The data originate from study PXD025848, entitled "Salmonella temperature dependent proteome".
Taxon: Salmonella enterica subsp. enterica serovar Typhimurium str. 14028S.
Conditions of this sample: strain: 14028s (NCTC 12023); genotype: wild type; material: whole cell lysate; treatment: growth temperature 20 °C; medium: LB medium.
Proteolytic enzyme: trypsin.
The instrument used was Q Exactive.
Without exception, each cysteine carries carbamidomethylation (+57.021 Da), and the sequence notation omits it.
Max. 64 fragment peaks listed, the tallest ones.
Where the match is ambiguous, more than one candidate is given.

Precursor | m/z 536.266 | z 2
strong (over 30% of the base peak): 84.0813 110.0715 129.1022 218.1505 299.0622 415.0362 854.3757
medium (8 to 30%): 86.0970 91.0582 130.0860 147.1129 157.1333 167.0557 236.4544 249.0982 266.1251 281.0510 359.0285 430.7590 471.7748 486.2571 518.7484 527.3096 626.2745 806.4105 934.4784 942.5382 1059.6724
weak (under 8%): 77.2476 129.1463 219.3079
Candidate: HQCSLIDAK (near certain, 99%)
Formula: C44H74N14O15S | Matched intensity: 52% | Bond coverage: 5 of 8 | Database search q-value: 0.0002
Labelled peaks:
| m/z | ion |
|---|---|
| 147.1129 | y1 |
| 218.1505 | y2 |
| 806.4105 | y7 |
| 934.4784 | y8 |
| 266.1251 | b2 |
| 626.2745 | b5 |
| 854.3757 | b7 |
| 129.1022 | y1-H2O |
| 130.0860 | y1-NH3 |
| 249.0982 | b2-NH3 |
| 84.0813 | Imm-K-NH3 |
| 86.0970 | Imm-L/I |
| 110.0715 | Imm-H |